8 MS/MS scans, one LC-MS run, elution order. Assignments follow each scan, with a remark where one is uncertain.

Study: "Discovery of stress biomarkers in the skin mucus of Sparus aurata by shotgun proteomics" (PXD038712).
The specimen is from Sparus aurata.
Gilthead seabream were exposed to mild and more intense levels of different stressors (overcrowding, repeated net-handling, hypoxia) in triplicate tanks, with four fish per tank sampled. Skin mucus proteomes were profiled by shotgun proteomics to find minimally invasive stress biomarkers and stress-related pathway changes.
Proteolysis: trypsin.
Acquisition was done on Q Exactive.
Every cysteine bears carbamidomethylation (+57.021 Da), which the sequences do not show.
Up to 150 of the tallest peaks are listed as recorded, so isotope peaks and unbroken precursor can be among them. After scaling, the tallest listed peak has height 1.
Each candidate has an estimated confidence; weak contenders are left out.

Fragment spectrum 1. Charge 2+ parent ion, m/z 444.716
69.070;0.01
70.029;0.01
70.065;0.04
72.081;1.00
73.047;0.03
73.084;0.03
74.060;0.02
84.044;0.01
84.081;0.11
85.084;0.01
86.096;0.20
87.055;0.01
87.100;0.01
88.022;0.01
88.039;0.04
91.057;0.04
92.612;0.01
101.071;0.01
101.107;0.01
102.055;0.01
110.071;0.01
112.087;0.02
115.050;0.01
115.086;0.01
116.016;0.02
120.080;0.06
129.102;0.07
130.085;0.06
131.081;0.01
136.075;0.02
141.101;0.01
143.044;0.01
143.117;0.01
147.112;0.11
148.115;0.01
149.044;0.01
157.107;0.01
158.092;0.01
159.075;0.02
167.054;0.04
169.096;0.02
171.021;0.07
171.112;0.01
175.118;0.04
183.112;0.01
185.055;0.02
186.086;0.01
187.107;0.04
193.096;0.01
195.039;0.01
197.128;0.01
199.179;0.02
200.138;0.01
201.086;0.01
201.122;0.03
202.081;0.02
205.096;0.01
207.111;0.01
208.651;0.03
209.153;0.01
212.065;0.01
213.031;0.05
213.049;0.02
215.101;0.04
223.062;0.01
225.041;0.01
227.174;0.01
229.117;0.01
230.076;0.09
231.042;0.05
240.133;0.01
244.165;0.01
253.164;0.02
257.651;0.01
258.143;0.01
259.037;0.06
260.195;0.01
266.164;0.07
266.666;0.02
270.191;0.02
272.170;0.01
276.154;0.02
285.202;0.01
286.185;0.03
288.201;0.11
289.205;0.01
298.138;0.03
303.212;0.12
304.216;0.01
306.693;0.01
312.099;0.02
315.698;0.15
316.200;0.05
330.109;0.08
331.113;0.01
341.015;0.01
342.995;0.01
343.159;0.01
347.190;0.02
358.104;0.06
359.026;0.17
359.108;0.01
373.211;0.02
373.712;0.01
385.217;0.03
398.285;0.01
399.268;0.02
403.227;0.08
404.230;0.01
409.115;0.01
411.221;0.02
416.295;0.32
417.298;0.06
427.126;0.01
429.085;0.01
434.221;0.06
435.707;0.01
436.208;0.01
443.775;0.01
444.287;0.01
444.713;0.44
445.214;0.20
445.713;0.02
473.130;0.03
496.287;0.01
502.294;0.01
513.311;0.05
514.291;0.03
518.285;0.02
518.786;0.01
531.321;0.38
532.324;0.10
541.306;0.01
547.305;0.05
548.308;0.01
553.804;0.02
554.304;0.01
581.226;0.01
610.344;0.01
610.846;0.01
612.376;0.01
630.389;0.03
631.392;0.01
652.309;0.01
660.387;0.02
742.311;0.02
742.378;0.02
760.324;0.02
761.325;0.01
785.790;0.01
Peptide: unassigned

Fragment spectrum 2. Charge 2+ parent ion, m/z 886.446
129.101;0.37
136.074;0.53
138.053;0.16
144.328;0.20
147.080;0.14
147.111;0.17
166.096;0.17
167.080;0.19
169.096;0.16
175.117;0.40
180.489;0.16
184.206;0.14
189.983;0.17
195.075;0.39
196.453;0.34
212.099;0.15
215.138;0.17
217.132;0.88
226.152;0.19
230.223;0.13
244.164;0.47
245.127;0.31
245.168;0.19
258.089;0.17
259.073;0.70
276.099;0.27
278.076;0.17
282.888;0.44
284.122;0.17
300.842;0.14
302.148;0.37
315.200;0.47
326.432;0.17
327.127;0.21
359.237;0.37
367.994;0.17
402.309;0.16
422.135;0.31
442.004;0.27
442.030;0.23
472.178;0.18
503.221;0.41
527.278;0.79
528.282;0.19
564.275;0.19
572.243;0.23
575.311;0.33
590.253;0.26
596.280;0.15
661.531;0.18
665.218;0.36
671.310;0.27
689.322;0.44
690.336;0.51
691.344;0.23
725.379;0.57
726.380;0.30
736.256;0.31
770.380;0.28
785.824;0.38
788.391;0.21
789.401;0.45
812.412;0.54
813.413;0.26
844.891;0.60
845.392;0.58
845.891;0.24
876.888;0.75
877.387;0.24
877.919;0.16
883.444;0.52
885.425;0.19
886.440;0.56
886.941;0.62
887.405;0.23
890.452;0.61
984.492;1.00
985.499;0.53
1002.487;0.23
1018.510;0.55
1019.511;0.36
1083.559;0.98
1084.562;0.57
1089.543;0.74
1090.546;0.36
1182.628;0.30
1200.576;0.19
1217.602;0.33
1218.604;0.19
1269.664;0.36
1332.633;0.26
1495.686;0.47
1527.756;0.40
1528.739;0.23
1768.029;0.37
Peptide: no reliable match

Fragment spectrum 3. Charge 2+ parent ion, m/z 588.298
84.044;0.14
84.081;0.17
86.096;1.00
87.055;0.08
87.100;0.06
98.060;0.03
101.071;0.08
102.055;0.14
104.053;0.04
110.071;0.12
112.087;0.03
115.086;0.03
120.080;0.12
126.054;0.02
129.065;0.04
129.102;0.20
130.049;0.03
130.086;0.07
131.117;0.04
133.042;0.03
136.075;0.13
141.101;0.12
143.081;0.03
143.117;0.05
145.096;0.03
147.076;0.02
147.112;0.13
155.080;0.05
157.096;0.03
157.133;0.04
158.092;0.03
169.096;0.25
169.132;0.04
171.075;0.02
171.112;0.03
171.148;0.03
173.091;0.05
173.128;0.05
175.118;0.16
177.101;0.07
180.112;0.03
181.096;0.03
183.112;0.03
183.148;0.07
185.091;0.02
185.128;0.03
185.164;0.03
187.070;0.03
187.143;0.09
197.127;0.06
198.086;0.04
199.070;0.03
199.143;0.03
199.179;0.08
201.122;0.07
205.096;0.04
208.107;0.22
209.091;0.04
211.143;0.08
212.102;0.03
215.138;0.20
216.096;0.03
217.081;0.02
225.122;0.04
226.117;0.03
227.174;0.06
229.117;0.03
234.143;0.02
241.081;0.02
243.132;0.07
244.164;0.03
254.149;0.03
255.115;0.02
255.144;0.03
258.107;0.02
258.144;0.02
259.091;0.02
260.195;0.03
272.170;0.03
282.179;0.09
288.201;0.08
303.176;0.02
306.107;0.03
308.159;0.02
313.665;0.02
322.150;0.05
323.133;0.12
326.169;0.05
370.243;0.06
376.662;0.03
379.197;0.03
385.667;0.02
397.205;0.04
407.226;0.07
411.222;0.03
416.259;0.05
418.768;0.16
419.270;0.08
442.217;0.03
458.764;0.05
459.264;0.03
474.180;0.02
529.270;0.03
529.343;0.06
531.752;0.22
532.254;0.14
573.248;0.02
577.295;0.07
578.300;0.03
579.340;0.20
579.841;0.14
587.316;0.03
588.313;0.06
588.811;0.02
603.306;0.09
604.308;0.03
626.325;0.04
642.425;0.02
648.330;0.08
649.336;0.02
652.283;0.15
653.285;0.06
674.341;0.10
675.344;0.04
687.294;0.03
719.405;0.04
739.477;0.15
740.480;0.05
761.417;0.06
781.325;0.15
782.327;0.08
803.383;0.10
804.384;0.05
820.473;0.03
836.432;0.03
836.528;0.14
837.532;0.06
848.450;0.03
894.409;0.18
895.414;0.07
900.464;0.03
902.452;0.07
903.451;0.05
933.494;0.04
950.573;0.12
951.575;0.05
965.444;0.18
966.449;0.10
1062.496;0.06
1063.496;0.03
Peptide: TATGIEEGELR 60%
Peak assignments:
84.044 → imm(E-H2O)
86.096 → imm(L/I)
87.100 → imm(L/I) isotope
102.055 → imm(E)
112.087 → imm(R-NH3)
145.096 → a2
155.080 → b2-H2O
158.092 → y1-NH3
173.091 → b2
175.118 → y1
288.201 → y2
603.306 → y5
604.308 → y5 isotope
902.452 → y8
903.451 → y8 isotope

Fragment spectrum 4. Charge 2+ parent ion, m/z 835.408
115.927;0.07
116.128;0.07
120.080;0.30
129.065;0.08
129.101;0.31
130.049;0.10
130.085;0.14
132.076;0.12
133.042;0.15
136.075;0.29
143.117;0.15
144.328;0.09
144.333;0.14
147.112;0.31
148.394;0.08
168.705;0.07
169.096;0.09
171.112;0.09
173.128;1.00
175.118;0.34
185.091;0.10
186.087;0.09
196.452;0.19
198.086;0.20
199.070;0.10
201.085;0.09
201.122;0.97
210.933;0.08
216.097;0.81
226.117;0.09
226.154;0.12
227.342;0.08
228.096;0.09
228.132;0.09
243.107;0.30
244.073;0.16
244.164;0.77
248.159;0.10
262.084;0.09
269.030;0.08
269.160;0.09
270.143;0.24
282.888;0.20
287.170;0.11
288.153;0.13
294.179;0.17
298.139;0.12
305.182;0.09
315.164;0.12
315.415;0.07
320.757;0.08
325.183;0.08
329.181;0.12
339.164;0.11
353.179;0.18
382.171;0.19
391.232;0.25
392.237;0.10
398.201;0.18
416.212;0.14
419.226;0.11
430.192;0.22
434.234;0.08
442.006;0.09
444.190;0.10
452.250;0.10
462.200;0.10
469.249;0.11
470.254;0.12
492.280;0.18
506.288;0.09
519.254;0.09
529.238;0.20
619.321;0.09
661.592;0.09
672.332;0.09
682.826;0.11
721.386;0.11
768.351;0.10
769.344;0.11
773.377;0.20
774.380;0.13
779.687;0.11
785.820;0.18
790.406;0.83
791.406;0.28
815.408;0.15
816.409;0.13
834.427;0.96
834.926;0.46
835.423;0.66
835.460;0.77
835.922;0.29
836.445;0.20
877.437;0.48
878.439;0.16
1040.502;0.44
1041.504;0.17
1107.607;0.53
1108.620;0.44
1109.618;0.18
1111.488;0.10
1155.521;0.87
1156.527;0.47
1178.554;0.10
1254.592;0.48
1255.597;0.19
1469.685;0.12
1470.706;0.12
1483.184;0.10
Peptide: unknown

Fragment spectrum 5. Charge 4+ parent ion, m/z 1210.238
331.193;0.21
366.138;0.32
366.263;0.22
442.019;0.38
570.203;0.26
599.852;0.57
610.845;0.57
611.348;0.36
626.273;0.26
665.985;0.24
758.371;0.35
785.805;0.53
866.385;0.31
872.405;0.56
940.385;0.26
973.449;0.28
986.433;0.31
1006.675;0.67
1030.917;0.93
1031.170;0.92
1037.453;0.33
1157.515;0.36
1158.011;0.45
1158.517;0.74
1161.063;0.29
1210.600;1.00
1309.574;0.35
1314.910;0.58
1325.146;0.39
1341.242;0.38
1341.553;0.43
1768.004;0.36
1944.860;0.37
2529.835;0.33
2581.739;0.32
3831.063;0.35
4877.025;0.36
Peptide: no confident match

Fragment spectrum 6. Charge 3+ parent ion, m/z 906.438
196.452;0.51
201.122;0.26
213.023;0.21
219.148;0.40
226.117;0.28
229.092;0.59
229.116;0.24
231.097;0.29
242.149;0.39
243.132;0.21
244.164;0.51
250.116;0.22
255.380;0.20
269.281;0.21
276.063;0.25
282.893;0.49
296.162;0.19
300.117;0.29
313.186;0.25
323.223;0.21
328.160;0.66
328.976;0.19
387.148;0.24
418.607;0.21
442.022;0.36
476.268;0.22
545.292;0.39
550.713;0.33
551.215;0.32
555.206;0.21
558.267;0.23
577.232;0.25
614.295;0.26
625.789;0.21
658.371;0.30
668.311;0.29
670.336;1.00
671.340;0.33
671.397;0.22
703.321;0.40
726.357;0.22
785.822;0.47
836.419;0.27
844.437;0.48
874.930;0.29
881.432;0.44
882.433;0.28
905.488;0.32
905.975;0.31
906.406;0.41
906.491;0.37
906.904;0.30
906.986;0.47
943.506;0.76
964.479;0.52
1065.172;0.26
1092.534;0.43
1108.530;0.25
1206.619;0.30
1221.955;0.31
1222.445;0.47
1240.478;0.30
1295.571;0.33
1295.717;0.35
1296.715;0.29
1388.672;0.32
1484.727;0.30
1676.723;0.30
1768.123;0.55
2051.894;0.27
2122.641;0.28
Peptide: not identified

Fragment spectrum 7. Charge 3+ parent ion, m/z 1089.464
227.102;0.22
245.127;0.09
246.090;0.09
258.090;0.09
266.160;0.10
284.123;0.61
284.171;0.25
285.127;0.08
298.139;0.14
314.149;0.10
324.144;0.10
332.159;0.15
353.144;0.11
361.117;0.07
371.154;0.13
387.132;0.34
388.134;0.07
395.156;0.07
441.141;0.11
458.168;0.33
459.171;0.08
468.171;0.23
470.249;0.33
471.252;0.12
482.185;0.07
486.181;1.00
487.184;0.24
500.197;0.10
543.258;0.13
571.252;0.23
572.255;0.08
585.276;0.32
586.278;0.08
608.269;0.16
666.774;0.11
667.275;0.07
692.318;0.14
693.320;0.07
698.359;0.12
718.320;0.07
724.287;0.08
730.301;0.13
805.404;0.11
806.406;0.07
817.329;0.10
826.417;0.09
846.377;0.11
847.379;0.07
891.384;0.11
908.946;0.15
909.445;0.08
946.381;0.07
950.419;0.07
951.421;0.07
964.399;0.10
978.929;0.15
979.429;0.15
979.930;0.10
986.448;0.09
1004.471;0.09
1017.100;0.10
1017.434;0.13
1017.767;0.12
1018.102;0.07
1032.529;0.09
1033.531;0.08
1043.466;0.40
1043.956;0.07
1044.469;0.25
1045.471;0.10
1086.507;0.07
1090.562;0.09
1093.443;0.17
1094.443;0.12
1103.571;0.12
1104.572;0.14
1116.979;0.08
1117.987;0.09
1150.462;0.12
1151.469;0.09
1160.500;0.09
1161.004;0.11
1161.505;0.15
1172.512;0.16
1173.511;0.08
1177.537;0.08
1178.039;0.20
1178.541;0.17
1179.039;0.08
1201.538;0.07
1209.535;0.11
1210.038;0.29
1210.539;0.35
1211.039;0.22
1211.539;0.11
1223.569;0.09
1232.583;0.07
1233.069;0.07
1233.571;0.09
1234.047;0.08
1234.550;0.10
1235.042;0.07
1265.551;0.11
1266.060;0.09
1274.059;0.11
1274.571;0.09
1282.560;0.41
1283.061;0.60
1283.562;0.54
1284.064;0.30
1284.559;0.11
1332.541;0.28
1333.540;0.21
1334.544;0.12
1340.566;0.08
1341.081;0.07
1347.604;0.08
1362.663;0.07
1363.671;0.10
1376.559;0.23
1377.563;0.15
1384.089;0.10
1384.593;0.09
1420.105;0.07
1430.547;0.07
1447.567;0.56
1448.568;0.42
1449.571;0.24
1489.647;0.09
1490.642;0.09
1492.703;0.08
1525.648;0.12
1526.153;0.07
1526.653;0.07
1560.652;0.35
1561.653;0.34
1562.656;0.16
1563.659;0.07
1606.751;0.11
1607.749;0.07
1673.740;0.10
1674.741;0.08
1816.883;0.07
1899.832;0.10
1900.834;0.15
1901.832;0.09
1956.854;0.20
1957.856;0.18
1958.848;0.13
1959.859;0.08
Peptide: none found
A peptide near this m/z would explain some peaks: CPEALFQPSFLGMESCGIHETTYNSIM[+15.9949]K (3+), giving b2 258.090, b3 387.132, b4 458.168, b5 571.252, b6 718.320, b7 846.377, b10 1177.537

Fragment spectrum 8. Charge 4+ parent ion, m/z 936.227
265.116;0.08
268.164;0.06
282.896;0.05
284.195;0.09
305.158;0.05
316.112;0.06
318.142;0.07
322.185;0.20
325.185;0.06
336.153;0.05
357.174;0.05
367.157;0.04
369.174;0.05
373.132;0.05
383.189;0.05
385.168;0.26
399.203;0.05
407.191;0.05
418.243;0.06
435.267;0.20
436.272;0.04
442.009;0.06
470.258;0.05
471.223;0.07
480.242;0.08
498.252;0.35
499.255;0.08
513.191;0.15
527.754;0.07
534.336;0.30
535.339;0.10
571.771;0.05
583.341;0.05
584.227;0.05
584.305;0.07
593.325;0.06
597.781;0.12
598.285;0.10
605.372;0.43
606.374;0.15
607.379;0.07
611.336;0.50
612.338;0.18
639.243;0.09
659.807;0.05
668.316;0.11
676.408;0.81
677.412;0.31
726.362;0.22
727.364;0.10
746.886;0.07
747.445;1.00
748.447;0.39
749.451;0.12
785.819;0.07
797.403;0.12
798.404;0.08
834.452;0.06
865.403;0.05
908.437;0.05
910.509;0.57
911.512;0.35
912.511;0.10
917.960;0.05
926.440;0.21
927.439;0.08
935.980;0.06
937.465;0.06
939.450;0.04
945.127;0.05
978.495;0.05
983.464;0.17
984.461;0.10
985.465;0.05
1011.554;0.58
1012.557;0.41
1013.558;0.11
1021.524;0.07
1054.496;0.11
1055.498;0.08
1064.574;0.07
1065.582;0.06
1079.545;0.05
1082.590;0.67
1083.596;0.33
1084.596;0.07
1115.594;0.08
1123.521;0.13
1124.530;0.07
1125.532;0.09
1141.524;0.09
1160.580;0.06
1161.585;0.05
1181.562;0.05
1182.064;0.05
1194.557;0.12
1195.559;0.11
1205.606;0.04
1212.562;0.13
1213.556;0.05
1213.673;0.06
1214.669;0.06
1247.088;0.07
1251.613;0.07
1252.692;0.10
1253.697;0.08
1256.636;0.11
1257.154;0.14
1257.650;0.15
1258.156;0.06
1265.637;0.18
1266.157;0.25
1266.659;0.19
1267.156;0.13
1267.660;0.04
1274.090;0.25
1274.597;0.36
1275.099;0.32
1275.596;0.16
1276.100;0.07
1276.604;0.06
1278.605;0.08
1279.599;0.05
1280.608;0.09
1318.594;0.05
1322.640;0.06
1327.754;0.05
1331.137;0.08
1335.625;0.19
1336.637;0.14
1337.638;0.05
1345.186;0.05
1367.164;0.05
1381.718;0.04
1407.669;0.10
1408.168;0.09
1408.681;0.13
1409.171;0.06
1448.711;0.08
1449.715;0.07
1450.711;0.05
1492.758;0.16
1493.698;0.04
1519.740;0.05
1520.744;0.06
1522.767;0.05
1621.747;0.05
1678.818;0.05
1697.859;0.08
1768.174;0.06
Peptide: PSAELIDAEGASAPLMELLHSNNEGIATYAAAVLFR 90%
Peak assignments:
265.116 → internal TY
284.195 → internal AVL
305.158 → y2-NH3
316.112 → internal DAE
318.142 → internal ATY-H2O
322.185 → y2
336.153 → internal ATY
357.174 → a4
367.157 → b4-H2O
373.132 → internal DAEG
385.168 → b4
407.191 → internal ATYA
418.243 → y3-NH3
435.267 → y3
436.272 → y3 isotope
470.258 → a5
471.223 → internal PLME
480.242 → b5-H2O
498.252 → b5
499.255 → b5 isotope
534.336 → y4
535.339 → y4 isotope
583.341 → a6
584.305 → internal PLMEL
593.325 → b6-H2O
605.372 → y5
606.374 → y5 isotope
607.379 → y5 2nd isotope
611.336 → b6
612.338 → b6 isotope
676.408 → y6
677.412 → y6 isotope
726.362 → b7
727.364 → b7 isotope
747.445 → y7
748.447 → y7 isotope
749.451 → y7 2nd isotope
797.403 → b8
798.404 → b8 isotope
908.437 → b9-H2O
910.509 → y8
911.512 → y8 isotope
912.511 → y8 2nd isotope
926.440 → b9
927.439 → b9 isotope
983.464 → b10
984.461 → b10 isotope
985.465 → b10 2nd isotope
1011.554 → y9
1012.557 → y9 isotope
1013.558 → y9 2nd isotope
1054.496 → b11
1055.498 → b11 isotope
1064.574 → y10-H2O
1065.582 → y10-H2O isotope
1082.590 → y10
1083.596 → y10 isotope
1084.596 → y10 2nd isotope
1123.521 → b12-H2O
1124.530 → b12-H2O isotope
1125.532 → b12-H2O 2nd isotope
1141.524 → b12
1160.580 → y21++
1194.557 → b13-H2O
1195.559 → b13-H2O isotope
1212.562 → b13
1213.556 → b13 isotope
1252.692 → y12
1253.697 → y12 isotope
1256.636 → y23-H2O++
1274.090 → b25++
1274.597 → b25++ isotope
1275.099 → b25++ 2nd isotope
1275.596 → b25++ 3rd isotope
1407.669 → b28-H2O++
1408.168 → b28-H2O++ isotope
1408.681 → b28-H2O++ 2nd isotope
1409.171 → b28-H2O++ 3rd isotope